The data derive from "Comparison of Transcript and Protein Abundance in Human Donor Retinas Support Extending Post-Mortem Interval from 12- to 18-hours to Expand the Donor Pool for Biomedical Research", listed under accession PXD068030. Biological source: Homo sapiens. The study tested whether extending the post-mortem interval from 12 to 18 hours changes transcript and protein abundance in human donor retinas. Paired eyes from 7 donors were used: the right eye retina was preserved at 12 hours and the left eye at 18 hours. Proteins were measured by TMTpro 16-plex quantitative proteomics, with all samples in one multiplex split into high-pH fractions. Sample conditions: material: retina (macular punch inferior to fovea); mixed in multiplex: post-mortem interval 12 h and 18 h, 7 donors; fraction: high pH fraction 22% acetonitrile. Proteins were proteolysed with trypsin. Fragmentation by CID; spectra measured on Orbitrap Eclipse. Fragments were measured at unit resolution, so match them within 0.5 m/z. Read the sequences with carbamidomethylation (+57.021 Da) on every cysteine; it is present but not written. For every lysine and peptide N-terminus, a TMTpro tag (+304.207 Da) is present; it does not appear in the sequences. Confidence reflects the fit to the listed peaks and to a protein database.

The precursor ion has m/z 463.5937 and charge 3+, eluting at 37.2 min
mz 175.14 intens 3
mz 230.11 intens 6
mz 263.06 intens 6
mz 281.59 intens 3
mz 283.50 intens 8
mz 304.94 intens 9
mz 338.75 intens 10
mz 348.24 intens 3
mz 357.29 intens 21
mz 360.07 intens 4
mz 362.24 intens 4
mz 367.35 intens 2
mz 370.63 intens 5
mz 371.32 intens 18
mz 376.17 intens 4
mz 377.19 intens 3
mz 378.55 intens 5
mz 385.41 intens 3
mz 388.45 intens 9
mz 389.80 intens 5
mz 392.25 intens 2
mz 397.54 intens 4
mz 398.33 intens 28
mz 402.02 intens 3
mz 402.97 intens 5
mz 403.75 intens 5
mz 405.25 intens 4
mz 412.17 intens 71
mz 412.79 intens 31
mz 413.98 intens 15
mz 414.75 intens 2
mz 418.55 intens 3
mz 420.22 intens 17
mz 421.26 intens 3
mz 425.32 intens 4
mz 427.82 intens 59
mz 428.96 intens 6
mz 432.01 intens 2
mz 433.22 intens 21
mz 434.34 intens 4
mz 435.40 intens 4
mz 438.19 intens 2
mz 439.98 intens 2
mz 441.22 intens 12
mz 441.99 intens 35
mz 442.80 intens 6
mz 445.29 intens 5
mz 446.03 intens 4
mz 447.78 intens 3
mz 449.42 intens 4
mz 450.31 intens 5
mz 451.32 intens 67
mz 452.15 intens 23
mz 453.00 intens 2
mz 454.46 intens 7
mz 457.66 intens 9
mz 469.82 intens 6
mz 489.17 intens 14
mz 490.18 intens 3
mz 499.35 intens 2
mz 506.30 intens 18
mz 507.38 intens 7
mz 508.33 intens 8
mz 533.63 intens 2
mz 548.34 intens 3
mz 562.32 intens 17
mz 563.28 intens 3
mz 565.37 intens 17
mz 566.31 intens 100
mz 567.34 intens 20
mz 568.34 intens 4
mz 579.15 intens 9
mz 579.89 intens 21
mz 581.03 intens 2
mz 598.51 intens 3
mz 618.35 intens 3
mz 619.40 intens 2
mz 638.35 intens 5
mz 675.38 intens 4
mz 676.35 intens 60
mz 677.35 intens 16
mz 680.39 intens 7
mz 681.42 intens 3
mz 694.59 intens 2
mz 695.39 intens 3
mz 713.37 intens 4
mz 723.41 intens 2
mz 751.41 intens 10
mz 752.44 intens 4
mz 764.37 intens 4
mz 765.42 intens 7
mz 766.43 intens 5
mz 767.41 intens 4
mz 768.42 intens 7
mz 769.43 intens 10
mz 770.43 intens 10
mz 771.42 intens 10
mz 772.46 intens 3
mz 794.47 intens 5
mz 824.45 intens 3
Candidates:
- GAENFDK 99%
Modified residues: only the fixed ones | Molecular formula: C49[13C]14H99N11[15N]4O19 | Precursor error: -0.0 ppm | Share of listed intensity explained: 42% | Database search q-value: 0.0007 | Protein match: Protein kinase C alpha type (PRKCA, P17252) | Organism: Homo sapiens | Residues the ladder does not order: none
Matched peaks: y2 (566.31) | b5++ (412.17) | y1 (451.32) | b4 (676.35) | y1 M+1 (452.15) | y3++ (357.29) | b2 (433.22) | y2 M+1 (567.34) | b3 (562.32) | b4 M+1 (677.35) | b4++ (338.75) | parent-H2O+++ (457.66) | y3 (713.37) | b1 (362.24) | b2 M+1 (434.34) | y2-H2O (548.34) | b3 M+1 (563.28)